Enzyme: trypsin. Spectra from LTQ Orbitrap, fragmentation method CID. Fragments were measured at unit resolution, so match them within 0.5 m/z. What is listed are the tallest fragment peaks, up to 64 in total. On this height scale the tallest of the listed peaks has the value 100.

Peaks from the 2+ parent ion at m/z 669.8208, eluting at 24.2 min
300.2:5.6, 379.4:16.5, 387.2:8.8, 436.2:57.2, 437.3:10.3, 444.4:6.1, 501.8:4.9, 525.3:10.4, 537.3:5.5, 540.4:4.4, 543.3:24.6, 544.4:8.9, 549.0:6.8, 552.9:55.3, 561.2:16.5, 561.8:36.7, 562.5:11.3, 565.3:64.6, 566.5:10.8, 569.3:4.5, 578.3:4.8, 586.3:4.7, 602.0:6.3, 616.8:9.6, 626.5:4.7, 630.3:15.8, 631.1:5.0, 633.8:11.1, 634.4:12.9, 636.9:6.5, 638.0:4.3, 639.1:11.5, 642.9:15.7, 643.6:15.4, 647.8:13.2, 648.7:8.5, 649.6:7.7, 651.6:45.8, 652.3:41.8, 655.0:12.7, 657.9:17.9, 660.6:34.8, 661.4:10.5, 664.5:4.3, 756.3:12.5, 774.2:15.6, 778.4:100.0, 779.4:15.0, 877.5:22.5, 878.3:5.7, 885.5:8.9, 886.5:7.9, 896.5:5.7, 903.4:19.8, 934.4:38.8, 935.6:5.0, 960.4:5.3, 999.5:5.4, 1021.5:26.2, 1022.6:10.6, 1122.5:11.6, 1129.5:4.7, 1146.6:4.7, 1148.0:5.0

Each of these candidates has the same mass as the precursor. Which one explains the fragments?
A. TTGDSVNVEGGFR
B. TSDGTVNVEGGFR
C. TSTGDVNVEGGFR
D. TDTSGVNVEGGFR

Choice D (TDTSGVNVEGGFR).

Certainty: firm
Annotated peaks:
ion	m/z
b3-18	300.2
b4-18	387.2
y4	436.2
y4 13C	437.3
b6-18	543.3
b6-18 13C	544.4
y11-18^2+	552.9
b6	561.2
y11^2+	561.8
y5	565.3
y5 13C	566.5
precursor-18^2+	660.6
b8-18	756.3
b8	774.2
y7	778.4
y7 13C	779.4
y8	877.5
y8 13C	878.3
b9-18	885.5
b9	903.4
y9	934.4
y9 13C	935.6
b10	960.4
b11-18	999.5
y10	1021.5
y10 13C	1022.6
y11	1122.5
b12-18	1146.6